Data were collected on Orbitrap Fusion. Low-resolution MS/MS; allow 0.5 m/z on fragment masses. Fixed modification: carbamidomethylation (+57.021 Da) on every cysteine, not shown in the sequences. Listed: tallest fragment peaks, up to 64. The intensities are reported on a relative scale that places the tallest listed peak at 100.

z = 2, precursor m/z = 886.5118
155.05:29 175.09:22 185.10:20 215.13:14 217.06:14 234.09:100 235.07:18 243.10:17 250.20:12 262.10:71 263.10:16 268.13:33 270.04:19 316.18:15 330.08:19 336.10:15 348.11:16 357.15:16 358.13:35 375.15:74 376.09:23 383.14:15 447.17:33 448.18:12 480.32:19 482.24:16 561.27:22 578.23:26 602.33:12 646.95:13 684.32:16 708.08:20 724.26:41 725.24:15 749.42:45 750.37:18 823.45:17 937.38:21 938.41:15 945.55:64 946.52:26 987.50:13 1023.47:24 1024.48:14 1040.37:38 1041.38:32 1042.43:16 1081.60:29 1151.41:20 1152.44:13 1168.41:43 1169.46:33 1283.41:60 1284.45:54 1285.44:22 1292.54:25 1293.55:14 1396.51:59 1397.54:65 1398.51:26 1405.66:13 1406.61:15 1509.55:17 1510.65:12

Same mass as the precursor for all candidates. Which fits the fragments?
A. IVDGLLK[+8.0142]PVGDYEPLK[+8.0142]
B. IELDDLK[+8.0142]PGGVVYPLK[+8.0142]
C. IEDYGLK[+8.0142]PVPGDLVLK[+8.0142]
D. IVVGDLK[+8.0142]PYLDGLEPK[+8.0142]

Choice C (IEDYGLK[+8.0142]PVPGDLVLK[+8.0142]). A count of matched b and y ions gives 2 for A, 4 for B, 15 for C and 1 for D.

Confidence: confident, 99%
What each peak is:
155.05 → y1
268.13 → y2
480.32 → y4
749.42 → y7
945.55 → y9
1081.60 → y10
708.08 → y13^2
243.10 → b2
358.13 → b3
578.23 → b5
1023.47 → b9
1292.54 → b12
646.95 → b12^2
1405.66 → b13
250.20 → y2-18
215.13 → a2
330.08 → a3
750.37 → y7 M+1
946.52 → y9 M+1
1024.48 → b9 M+1
1293.55 → b12 M+1